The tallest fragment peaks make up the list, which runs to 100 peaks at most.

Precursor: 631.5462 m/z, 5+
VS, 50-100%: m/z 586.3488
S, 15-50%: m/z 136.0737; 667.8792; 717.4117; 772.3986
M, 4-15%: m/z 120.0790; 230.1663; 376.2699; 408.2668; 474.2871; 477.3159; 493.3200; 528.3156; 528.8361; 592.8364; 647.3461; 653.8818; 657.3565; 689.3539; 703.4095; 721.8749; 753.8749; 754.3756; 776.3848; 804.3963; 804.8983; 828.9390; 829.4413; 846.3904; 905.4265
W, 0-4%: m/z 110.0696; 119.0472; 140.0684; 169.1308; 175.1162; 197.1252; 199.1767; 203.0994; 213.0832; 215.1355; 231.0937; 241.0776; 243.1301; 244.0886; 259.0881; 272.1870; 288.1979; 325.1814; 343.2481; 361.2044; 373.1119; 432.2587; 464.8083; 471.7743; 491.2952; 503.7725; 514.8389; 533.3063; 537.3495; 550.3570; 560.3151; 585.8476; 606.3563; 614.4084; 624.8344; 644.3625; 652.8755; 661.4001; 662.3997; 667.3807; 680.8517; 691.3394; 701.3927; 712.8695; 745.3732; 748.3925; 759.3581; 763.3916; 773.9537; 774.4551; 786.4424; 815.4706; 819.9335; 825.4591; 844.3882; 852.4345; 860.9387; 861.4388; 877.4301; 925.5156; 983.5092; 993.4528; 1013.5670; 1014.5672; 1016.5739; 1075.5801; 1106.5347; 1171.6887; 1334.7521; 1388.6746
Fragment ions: 376.2699 = y1 +K[+229.1629]; 477.3159 = y2 +T; 606.3563 = y3 +E; 703.4095 = y4 +P; 503.7725 = y6++ +RM[+15.9949]; 560.3151 = y7++ +L; 624.8344 = y8++ +E; 689.3539 = y9++ +E; 753.8749 = y10++ +E; 804.3963 = y11++ +T; 860.9387 = y12++ +L; 343.2481 = b1 +[+229.1629]-L; 408.2668 = b3++ +K[+229.1629]D; 464.8083 = b4++ +L; 493.3200 = b5++ +G; 528.8361 = b6++ +A; 1171.6887 = b7 +D; 586.3488 = b7++; 1334.7521 = b8 +Y; 667.8792 = b8++; 717.4117 = b9++ +V; 773.9537 = b10++ +L; 786.4424 = y5-CH4SO; 471.7743 = y6-CH4SO++; 528.3156 = y7-CH4SO++; 592.8364 = y8-CH4SO++; 657.3565 = y9-CH4SO++; 721.8749 = y10-CH4SO++; 772.3986 = y11-CH4SO++; 828.9390 = y12-CH4SO++; 852.4345 = y12-NH3++; 815.4706 = b11-H2O++; 197.1252 = LT-H2O internal; 203.0994 = TE-CO internal; 213.0832 = TE-H2O internal; 215.1355 = LT internal; 231.0937 = TE internal; 241.0776 = EE-H2O internal; 243.1301 = EL internal; 244.0886 = GAD internal; 259.0881 = EE internal; 136.0737 = imm(Y); 230.1663 = intact tag; 754.3756 = y10++ M+1; 774.4551 = b10++ M+1; 804.8983 = y11++ M+1; 829.4413 = y12-CH4SO++ M+1; 861.4388 = y12++ M+1
Possible identities:
1) [+229.1629]-LK[+229.1629]DLGADYVLTEEELRM[+15.9949]PETK[+229.1629] (confidence 99%)
Modifications: a TMT 6/10/11-plex tag on the N-terminus, a TMT 6/10/11-plex tag on K2, oxidation on M17 and a TMT 6/10/11-plex tag on K21
Molecular formula: C131[13C]12H236N29[15N]3O44S
Calculated monoisotopic mass: 3152.7248 Da
Precursor mass error: -9.5 ppm
Bond coverage: 18 of 20
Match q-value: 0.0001
Source protein: Enoyl-[acyl-carrier-protein] reductase, mitochondrial (Mecr, Q9DCS3)
Organism: Mus musculus

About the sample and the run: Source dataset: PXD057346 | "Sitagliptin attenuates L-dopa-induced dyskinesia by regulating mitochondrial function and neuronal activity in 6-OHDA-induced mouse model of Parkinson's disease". The sample is from Mus musculus. Experimental condition: run type: fraction series; material: striatum; mixed conditions: vehicle + L-dopa and sitagliptin + L-dopa; fraction: fraction 01. Proteins were proteolysed with trypsin. Instrument used: Orbitrap Exploris 240. Fragmentation used: HCD.